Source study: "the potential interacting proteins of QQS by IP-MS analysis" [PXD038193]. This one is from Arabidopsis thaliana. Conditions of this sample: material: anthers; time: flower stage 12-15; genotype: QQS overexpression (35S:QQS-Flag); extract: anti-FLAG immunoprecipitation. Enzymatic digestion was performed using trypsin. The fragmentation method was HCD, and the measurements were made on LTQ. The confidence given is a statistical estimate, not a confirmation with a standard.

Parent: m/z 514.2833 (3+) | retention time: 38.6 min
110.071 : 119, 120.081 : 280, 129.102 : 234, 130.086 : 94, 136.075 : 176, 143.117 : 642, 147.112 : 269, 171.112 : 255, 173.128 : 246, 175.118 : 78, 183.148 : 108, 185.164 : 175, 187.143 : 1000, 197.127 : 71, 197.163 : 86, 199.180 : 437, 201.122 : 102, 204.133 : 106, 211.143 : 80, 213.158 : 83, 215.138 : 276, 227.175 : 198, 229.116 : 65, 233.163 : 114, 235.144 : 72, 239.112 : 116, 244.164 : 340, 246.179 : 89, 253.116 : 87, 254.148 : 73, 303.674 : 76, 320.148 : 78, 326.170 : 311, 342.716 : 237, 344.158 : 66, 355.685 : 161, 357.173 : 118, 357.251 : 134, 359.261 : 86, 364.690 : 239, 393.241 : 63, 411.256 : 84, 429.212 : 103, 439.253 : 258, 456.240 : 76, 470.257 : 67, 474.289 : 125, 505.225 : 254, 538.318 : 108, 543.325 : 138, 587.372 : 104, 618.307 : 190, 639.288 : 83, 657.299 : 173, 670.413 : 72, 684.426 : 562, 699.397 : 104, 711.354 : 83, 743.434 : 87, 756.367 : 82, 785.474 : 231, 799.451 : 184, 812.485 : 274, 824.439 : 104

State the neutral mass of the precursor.
1539.828 Da, the result of (m/z minus 1.00728) times 3.

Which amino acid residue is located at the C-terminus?
Lysine (K).

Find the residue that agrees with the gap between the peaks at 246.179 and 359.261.
Peak-to-peak difference 113.082; matches leucine or isoleucine (L/I), residue mass 113.084.

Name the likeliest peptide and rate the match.
GLTHM[Oxidation]TVTPLDLVK, almost certain

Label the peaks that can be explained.
110.071 = Imm-H, 129.102 = y1-H2O, 130.086 = y1-NH3, 143.117 = a2, 147.112 = y1, 171.112 = b2, 244.164 = a3, 246.179 = y2, 254.148 = b3-H2O, 320.148 = b6-H2O++, 326.170 = int(PLD), 342.716 = y6++, 359.261 = y3, 393.241 = y7++, 411.256 = int(VTPL), 429.212 = b8++, 439.253 = int(PLDL), 474.289 = y4, 538.318 = int(PLDLV), 587.372 = y5, 639.288 = b6-H2O, 657.299 = b6, 684.426 = y6, 756.367 = b7, 785.474 = y7